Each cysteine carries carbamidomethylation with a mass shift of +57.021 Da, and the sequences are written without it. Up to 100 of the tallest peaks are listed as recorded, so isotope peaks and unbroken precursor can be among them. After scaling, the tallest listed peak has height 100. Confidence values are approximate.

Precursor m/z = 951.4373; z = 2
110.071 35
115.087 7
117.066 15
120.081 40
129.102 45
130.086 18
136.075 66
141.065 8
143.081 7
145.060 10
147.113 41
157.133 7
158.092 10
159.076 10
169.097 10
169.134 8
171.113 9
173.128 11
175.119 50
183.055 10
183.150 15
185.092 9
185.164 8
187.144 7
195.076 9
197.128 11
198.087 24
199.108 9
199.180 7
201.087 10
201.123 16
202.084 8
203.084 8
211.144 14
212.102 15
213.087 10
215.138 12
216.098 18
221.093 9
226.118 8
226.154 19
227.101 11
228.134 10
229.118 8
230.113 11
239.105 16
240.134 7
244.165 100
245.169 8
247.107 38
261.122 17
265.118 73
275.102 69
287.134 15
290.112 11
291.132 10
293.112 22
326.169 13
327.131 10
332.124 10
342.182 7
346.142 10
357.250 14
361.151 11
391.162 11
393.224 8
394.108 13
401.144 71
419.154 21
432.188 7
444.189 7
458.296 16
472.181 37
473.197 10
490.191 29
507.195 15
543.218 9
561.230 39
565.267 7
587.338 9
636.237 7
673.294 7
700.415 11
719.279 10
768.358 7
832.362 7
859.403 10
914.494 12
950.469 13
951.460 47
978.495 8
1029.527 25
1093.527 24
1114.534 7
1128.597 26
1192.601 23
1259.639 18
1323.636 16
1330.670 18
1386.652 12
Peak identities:
* 244.165 = y2
* 265.118 = a2
* 275.102 = b2-18
* 136.075 = imm Y
* 129.102 = y1-18
* 147.113 = y1
* 561.230 = b6-18
* 490.191 = b5-18
* 1128.597 = y10-64
* 1029.527 = y9-64
* 1093.527 = y9
* 198.087 = int(GSA-18)
* 1192.601 = y10
* 293.112 = b2
* 419.154 = b4-18
* 226.154 = y2-18
* 216.098 = int(GSA)
* 1330.670 = y12-64
* 130.086 = y1-17
* 1259.639 = y11-64
* 458.296 = y4
* 1323.636 = y11
* 287.134 = int(GSAA)
* 212.102 = int(SAA-18)
* 507.195 = int(DMM(ox)L)
* 357.250 = y3
* 394.108 = int(DMM(ox))
* 914.494 = y8-64
* 361.151 = int(SAAM)
* 230.113 = int(SAA)
* 700.415 = y6
* 346.142 = int(MVD)
* 332.124 = b3-18
* 587.338 = y5
* 245.169 = y2 isotope
* 978.495 = y8
* 768.358 = y14-17^2
Candidates:
1) EYGSAAMVDMM(ox)LETLPK (0.55)
2) EYGSAAMVDM(ox)MLETLPK (0.45)
The fragments leave the site open.
Observed mass: 1900.860 Da

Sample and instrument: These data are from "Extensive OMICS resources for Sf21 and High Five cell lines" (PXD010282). The study's record names Spodoptera frugiperda and Trichoplusia ni. Experimental condition: strain: Sf21; material: cells; extract: tryptic peptides, high pH reversed-phase prefractionated; method: MaxQuant Andromeda peak list, HCD FTMS. Proteins were cut into peptides with trypsin. Fragment peaks have been charge-reduced to 1+ wherever their charge could be determined.